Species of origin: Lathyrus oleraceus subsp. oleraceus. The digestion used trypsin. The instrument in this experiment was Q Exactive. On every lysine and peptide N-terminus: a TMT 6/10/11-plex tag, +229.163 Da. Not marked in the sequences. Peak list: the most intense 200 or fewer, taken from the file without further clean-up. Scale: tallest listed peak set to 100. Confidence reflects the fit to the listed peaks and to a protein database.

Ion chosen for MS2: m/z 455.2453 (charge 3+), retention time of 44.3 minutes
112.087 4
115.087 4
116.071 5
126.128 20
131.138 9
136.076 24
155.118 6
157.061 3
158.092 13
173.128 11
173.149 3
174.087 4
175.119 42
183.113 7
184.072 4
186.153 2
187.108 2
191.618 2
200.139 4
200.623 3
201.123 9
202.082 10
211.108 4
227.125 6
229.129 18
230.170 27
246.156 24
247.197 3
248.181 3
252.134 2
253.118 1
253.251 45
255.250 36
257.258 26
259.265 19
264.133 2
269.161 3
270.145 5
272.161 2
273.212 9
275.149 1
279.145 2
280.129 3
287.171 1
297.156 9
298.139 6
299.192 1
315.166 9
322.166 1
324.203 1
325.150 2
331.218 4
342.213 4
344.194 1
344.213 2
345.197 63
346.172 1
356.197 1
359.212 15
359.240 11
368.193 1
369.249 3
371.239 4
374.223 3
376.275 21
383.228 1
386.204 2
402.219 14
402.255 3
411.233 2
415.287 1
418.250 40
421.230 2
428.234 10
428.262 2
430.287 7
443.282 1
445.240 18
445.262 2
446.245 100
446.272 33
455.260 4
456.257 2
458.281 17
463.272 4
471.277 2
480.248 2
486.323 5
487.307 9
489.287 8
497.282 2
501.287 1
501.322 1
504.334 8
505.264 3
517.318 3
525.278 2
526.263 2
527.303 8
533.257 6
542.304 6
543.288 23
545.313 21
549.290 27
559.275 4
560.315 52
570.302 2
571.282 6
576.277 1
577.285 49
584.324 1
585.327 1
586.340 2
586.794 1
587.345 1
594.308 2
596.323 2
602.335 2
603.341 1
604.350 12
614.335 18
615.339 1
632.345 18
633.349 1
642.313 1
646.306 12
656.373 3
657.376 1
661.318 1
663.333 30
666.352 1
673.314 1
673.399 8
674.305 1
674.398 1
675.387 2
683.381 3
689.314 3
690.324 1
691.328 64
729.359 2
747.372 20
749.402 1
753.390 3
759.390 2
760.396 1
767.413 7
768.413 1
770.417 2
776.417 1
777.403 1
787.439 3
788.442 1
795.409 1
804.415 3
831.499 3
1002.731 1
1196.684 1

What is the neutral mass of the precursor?
Neutral mass: 1362.714 Da; formula: (m/z − 1.00728) × 3.

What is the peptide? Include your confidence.
DTMNINSLAR
How sure: 99%
Not ruled out: nothing close

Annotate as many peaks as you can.
175.12,y1
246.16,y2
359.24,y3
446.27,y4
560.32,y5
673.40,y6
787.44,y7
345.20,b1
446.25,b2
577.29,b3
691.33,b4
804.42,b5
158.09,y1-NH3
229.13,y2-NH3
342.21,y3-NH3
428.26,y4-H2O
542.30,y5-H2O
543.29,y5-NH3
656.37,y6-NH3
770.42,y7-NH3
428.23,b2-H2O
559.28,b3-H2O
673.31,b4-H2O
674.31,b4-NH3
418.25,a2
549.29,a3
663.33,a4
776.42,a5
173.13,int(SL-CO)
174.09,int(NS-CO)
183.11,int(SL-H2O)
184.07,int(NS-H2O)
201.12,int(SL)
202.08,int(NS)
272.16,int(SLA)
297.16,int(INS-H2O)
315.17,int(INS)
386.20,int(NSLA)
112.09,imm R-NH3
230.17,whole tag
126.13,reporter
131.14,reporter
657.38,y6-NH3 M+1
674.40,y6 M+1
788.44,y7 M+1

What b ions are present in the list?
b1, b2, b3, b4 and b5.